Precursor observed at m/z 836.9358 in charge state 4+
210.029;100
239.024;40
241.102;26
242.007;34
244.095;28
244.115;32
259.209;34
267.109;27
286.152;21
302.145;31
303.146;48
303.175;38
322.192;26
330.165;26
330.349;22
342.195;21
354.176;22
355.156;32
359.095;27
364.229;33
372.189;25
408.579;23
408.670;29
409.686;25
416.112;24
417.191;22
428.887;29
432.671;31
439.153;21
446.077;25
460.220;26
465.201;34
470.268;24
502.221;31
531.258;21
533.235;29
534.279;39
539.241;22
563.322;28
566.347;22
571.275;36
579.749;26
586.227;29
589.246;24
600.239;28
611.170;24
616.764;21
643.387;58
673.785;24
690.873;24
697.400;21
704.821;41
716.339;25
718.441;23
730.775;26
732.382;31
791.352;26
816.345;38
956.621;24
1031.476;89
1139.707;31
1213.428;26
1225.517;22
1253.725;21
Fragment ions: 303.175 (y2) | 643.387 (y5) | 322.192 (y5^2) | 1253.725 (y11) | 816.345 (b8) | 286.152 (y2-17)
Possible sequences:
1. IEGADSNELTSDIVEATFAKDPTLAINLLQR, possible
Precursor neutral mass: 3343.714 Da

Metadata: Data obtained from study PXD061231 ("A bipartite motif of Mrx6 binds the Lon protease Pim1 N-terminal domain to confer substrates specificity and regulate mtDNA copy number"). Species sampled: Saccharomyces cerevisiae. The sample: material: mitochondria. Peptides were produced with trypsin as the protease. Acquisition instrument: impact II. Note that fragments of known charge are reported as if singly charged.